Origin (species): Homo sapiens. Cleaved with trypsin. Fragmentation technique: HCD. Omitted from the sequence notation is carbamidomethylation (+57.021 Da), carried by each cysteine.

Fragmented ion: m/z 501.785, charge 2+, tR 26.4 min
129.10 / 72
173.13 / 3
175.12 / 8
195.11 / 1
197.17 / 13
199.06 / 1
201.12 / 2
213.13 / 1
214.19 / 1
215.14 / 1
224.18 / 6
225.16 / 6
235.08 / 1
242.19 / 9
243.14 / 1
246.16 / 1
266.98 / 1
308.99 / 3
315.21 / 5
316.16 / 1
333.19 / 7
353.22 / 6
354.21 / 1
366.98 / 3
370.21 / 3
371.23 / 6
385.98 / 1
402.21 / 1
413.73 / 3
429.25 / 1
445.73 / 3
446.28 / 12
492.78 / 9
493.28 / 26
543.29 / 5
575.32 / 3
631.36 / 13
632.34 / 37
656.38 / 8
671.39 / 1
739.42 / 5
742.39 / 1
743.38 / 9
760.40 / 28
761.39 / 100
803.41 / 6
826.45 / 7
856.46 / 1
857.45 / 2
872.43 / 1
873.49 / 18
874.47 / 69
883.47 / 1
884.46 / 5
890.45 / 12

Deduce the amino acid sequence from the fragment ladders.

Neutral precursor mass: 1001.555 Da, from m/z 501.785 at charge 2+.

y-ion series, C-terminus onward, starting at 19.018 (water plus a proton):
y1 175.12: +156.10 = R
y2 246.16: +71.04 = A
y3 333.19: +87.03 = S
y4 446.28: +113.09 = L/I
y5 575.32: +129.04 = a mass that would fit E
y6 632.34: +57.02 = G
y7 761.39: +129.05 = E
y8 874.47: +113.08 = L/I
What remains between the final y ion and the whole peptide (MH+)? 128.09 = K

b series, read from the N-terminus, beginning at a proton (1.007):
b2 242.19: +241.18 = possibly K + L/I
b3 371.23: +129.04 = E

Sequence with mass gaps: KLEG[gap 129.04]LSAR. Read L as L or I.

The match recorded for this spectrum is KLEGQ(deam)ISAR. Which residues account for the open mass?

129.04 = Q(deam) (calculated 129.043)
The whole peptide comes to 1001.551 Da, against 1001.555 measured.

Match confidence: 99%
Annotated peaks:
ion	m/z
y1	175.12
y2	246.16
y3	333.19
y4	446.28
y5	575.32
y6	632.34
y7	761.39
y8	874.47
b2	242.19
b3	371.23
y3-17	316.16
y4-17	429.25
y7-18	743.38
y8-18	856.46
b2-18	224.18
b2-17	225.16
b3-18	353.22
b3-17	354.21
a2	214.19
parent-18^2+	492.78
parent-17^2+	493.28
IS-28 internal	173.13
IS internal	201.12
LE-28 internal	215.14
LE internal	243.14